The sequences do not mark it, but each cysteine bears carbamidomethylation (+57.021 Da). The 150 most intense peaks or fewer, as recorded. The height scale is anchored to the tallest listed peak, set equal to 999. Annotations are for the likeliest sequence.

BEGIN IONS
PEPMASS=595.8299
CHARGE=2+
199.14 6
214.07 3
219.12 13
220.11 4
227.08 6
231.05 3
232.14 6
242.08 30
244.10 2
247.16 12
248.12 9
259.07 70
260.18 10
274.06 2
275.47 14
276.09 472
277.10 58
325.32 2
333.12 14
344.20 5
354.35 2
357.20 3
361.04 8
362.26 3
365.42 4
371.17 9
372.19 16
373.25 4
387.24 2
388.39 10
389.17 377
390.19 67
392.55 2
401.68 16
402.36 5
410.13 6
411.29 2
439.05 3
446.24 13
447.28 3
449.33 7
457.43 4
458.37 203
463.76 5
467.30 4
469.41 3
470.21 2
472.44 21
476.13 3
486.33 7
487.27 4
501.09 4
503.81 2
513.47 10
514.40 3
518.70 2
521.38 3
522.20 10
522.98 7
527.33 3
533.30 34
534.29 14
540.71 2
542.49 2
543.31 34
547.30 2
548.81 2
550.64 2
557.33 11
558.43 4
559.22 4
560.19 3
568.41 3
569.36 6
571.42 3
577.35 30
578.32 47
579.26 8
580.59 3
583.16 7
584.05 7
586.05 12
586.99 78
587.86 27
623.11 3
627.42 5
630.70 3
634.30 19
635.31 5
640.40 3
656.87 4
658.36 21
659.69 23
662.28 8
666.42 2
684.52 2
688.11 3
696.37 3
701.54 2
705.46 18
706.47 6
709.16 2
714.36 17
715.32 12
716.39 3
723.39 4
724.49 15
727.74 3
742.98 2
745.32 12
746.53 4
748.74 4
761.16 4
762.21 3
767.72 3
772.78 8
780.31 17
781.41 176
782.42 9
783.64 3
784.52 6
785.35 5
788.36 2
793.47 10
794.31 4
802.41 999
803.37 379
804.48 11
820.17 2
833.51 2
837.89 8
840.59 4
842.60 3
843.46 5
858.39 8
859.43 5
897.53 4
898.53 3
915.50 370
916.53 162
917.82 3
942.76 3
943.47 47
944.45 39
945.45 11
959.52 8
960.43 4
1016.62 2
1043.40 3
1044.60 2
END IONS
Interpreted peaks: y8 = 802.41; b2 = 276.09; y8 M+1 = 803.37; b3 = 389.17; y9 = 915.50; y9++ = 458.37; y9 M+1 = 916.53; precursor-H2O++ = 586.99; b2-NH3 = 259.07; b3 M+1 = 390.19; y5 = 533.30; b6 = 658.36; y5 M+1 = 534.29
Candidate peptides:
#1 FQLPATSLTGR, high, 99%
Formula: C53H87N15O16
Bonds covered: 3 of 10
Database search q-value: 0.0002
Protein match: Peptidase M11 gametolysin domain-containing protein (CHLRE_09g388350v5, A0A2K3DDN6)
Location: 418-428
Precursor neutral mass: 1189.645 Da
Residues whose order the peaks leave open: F1-Q2, P4-T6, S7-R11

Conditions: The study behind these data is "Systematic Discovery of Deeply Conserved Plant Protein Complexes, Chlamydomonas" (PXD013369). The sample analysed here came from Chlamydomonas reinhardtii. Experimental condition: run type: fraction series; strain: UTEX 2337 (cell wall-less); material: whole cells; extract: nuclear extract (CelLytic PN kit); method: size exclusion fractionation (BioSep-SEC-s4000), Orbitrap Fusion; fraction: 14. Digest: trypsin. The fragment scans are low resolution (about ±0.5 m/z).